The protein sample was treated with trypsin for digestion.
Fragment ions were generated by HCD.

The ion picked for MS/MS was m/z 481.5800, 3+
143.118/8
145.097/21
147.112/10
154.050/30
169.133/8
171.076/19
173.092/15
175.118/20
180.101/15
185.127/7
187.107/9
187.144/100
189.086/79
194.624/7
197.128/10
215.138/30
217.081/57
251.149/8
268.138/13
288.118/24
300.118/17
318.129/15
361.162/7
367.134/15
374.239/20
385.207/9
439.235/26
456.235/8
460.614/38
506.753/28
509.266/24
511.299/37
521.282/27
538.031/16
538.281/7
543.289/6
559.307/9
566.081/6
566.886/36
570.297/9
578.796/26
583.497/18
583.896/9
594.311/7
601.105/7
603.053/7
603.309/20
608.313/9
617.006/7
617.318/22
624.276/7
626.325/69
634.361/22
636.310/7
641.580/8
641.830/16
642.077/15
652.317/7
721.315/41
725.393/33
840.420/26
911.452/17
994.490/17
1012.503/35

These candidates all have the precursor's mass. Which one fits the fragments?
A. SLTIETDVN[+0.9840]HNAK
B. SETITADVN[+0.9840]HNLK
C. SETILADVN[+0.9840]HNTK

B, that is, SETITADVN[+0.9840]HNLK. For the b and y ions, the match counts are 1 for A, 12 for B and 5 for C.

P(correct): 90%
Annotation: 147.112 (y1); 189.086 (a2); 217.081 (b2); 288.118 (internal TAD); 300.118 (b3-H2O); 318.129 (b3); 367.134 (internal N[+0.9840]HN); 374.239 (y3); 456.235 (y8^2); 506.753 (y9^2); 511.299 (y4); 626.325 (y5); 725.393 (y6); 840.420 (y7); 911.452 (y8); 994.490 (y9-H2O); 1012.503 (y9)